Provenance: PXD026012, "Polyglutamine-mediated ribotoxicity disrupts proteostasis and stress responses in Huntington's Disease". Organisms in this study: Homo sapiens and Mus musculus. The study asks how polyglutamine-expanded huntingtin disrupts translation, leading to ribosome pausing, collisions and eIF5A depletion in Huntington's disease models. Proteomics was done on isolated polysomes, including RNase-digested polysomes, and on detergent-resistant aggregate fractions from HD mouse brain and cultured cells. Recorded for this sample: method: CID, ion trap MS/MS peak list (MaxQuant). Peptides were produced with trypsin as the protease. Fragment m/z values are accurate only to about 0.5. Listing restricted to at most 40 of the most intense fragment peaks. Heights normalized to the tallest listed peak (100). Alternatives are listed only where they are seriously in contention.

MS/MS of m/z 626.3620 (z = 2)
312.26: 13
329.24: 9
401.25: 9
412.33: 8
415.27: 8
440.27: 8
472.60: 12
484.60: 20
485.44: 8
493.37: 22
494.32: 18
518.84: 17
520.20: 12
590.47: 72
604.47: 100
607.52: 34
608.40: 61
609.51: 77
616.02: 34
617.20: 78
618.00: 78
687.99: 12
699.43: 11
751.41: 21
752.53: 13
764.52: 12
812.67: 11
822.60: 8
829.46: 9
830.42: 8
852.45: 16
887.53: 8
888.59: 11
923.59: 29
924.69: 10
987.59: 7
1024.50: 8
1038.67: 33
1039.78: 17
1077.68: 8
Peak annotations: y3 at 329.24, y7 at 699.43, y8 at 812.67, y10 at 1038.67, y10++ at 520.20, b3 at 440.27, b6 at 751.41, b7 at 822.60, b8 at 923.59, b10 at 1077.68, y3-NH3 at 312.26, a3 or y4-H2O at 412.33, p-H2O++ at 617.20, b6 iso1 at 752.53, b8 iso1 at 924.69, y10 iso1 at 1039.78
Peptide call: (+57.02)-RPEIVVATPGR
Match confidence: 70%
Competing matches: none of these [30%]
Observed mass: 1250.709 Da